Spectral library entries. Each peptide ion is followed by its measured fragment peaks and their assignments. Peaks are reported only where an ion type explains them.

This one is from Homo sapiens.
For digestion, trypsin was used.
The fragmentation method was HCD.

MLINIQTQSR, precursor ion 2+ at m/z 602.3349
175.121 5 y1
199.182 6 int(LI-CO)
200.141 5 int(IN-CO)
217.139 73 a2
227.177 2 int(LI)
228.137 15 int(IN)
230.116 1 int(QT)
245.134 60 b2
262.153 4 y2
341.223 7 int(LIN)
358.218 9 b3
373.185 1 y3-NH3
390.214 8 y3
423.728 1 y7^2+
455.237 3 b4-NH3
471.266 1 y8-H2O^2+
471.763 1 y8-NH3^2+
472.262 11 b4
474.242 1 y4-NH3
480.270 3 y8^2+
491.262 25 y4
536.813 1 y9^2+
557.356 1 a5
585.350 3 b5
593.823 3 prec-NH3^2+
619.322 57 y5
714.402 1 y6-H2O
732.407 35 y6
828.436 3 y7-H2O
829.426 7 y7-NH3
846.451 100 y7
942.515 7 b8
959.536 60 y8
1055.602 1 y9-NH3
1072.630 8 y9
ID confidence: 0.99